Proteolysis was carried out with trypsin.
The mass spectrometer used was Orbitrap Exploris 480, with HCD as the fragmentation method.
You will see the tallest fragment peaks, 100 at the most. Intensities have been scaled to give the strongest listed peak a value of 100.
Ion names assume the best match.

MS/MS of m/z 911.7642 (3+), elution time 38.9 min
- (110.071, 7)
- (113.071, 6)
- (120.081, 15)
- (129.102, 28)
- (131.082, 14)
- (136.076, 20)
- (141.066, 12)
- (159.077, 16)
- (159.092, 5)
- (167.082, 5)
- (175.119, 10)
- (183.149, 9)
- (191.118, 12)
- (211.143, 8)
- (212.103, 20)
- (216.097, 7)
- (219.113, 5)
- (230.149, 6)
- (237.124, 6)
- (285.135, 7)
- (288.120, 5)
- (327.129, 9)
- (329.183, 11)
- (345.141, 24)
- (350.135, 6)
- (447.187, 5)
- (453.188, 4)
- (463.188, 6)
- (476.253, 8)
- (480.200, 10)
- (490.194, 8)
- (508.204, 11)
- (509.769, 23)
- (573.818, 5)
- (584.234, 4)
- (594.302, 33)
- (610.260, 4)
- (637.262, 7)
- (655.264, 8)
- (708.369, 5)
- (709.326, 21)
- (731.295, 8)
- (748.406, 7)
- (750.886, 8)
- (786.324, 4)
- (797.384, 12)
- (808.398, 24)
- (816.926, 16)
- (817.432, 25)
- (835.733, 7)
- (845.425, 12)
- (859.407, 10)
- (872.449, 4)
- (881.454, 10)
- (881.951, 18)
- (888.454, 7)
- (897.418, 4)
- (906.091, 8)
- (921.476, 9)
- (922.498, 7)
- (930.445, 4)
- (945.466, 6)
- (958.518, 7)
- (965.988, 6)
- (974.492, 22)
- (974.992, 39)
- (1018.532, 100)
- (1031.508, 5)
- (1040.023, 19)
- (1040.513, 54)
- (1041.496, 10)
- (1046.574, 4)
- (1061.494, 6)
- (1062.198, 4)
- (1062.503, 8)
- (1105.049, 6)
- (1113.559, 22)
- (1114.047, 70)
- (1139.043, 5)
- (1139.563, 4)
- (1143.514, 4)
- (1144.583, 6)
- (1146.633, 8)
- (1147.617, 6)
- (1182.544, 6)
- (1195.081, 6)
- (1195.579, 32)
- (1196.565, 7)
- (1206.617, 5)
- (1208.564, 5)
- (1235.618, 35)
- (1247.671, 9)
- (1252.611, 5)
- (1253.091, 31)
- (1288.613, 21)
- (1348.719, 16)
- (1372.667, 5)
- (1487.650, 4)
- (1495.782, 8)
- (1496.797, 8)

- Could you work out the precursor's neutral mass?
  2732.271 Da = 3 × (m/z − 1.00728).

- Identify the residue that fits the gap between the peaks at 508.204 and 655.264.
  A residue mass of 147.068, that of phenylalanine (F), matches the observed gap of 147.060.

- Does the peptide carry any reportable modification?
  No, nothing to report.

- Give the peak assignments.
  y9+ 1018.532, y16++ M+1 974.992, y5+ 594.302, y14++ M+1 817.432, b4+ 345.141, y7+ 808.398, y9++ 509.769, y18++ 1113.559, y16++ 974.492, y6+ 709.326, b3-H2O+ 212.103, imm(Y) 136.076, y17++ 1040.023, y15++ M+1 881.951, y14++ 816.926, b2+ 159.077, y12+ 1348.719, imm(F) 120.081, a2+ 131.082, b2-H2O+ 141.066, b5+ 508.204, y1+ 175.119, y15++ 881.454, y11+ 1247.671, internal-PL-CO 183.149, y8+ 921.476, b4-H2O+ 327.129, prec-NH3+++ 906.091, internal-PL 211.143, y13+ M+1 1496.797, y13+ 1495.782, y10+ 1146.633, b6+ 655.264, b5-H2O+ 490.194, imm(H) 110.071, b6-H2O+ 637.262, internal-HF 285.135, y13++ 748.406, internal-TK 230.149, y19++ 1195.081, y16-NH3++ 965.988, b18-H2O++ 1061.494, internal-ADY 350.135, y18-NH3++ 1105.049, internal-TAD 288.120, y10++ 573.818, y20++ 1252.611, imm(W) 159.092, y17-NH3++ 1031.508, b7+ 786.324, y15-H2O++ 872.449, internal-WEH 453.188, internal-MWEH 584.234

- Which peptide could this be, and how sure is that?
  GTADYFMWEHFTTKPLVDNGTFR (confidence 99%)

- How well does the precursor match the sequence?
  Referenced to the computed m/z of 911.7637, the error is +0.5 ppm.

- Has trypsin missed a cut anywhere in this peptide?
  No missed sites.

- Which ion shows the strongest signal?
  m/z 1018.532 is due to y9+, that is, the last 9 residues (PLVDNGTFR), charge 1+.